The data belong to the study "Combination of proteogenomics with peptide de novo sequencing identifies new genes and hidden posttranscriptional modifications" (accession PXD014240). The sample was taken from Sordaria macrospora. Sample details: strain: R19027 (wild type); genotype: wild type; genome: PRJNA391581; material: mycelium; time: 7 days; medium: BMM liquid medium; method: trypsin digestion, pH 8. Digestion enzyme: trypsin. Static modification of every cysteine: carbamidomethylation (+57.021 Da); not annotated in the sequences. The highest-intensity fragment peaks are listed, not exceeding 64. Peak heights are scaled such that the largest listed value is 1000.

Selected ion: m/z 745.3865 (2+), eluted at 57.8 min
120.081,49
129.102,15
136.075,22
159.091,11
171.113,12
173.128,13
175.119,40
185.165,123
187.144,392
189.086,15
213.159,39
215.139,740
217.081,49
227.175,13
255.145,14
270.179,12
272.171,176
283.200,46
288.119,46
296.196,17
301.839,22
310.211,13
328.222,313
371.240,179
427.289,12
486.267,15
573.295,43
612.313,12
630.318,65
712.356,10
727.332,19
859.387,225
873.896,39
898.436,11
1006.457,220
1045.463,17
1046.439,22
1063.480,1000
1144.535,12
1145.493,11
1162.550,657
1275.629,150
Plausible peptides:
  TLIVGFDNGSDVPR: 99%
Modified residues: none
Calculated monoisotopic mass: 1488.7573 Da
Error: +0.8 ppm
Share of listed intensity explained: 93%
Cleavages seen: 11 of 13
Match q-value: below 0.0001
Organism: Sordaria macrospora
Precursor neutral mass: 1488.758 Da
Peptide ends: one end was not made by the enzyme
Order not fixed by the main ion series: T1-L2, D7-N8
Peak assignments:
120.081,49 imm(F)
129.102,15 unknown
136.075,22 unknown
159.091,11 unknown
171.113,12 unknown
173.128,13 unknown
175.119,40 y(1)
185.165,123 internal IV-CO
187.144,392 a(2)
189.086,15 unknown
213.159,39 internal IV
215.139,740 b(2)
217.081,49 unknown
227.175,13 internal LI
255.145,14 y(2)-NH3
270.179,12 internal IVG
272.171,176 y(2)
283.200,46 unknown
288.119,46 unknown
296.196,17 unknown
301.839,22 unknown
310.211,13 b(3)-H2O
328.222,313 b(3)
371.240,179 y(3)
427.289,12 b(4)
486.267,15 y(4)
573.295,43 y(5)
612.313,12 y(6)-H2O
630.318,65 y(6)
712.356,10 unknown
727.332,19 y(7)-NH3
859.387,225 y(8)
873.896,39 unknown
898.436,11 unknown
1006.457,220 y(9)
1045.463,17 y(10)-H2O
1046.439,22 unknown
1063.480,1000 y(10)
1144.535,12 y(11)-H2O
1145.493,11 unknown
1162.550,657 y(11)
1275.629,150 y(12)